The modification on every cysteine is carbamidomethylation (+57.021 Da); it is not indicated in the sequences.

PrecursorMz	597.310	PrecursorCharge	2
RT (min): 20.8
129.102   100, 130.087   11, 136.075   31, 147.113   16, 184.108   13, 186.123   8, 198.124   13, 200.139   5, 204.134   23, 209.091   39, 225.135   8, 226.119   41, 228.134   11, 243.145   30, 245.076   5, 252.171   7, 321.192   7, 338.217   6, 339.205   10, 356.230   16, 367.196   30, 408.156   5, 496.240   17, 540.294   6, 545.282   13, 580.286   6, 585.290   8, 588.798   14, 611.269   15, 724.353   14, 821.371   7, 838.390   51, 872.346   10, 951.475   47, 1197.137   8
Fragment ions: 147.113 y1, 204.134 y2, 367.196 y3, 496.240 y4, 611.269 y5, 724.353 y6, 838.390 y7, 951.475 y8, 540.294 y9^2, 243.145 b2, 356.230 b3, 129.102 y1-H2O, 130.087 y1-NH3, 186.123 y2-H2O, 821.371 y7-NH3, 225.135 b2-H2O, 226.119 b2-NH3, 338.217 b3-H2O, 339.205 b3-NH3, 588.798 p-NH3^2, 200.139 internal-IN-CO, 228.134 internal-IN, 245.076 internal-DE, 136.075 immonium Y
Sequences that fit:
#1 NKINLDEYGK (confidence 99%)
Calculated monoisotopic mass: 1192.6088 Da
Share of listed intensity explained: 80%
Backbone bonds with an ion: 9 of 9
Order not shown by the fragments: none

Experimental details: Recorded for this sample: organism: Plasmodium falciparum. Protease for the digest: trypsin. The method of fragmentation was HCD.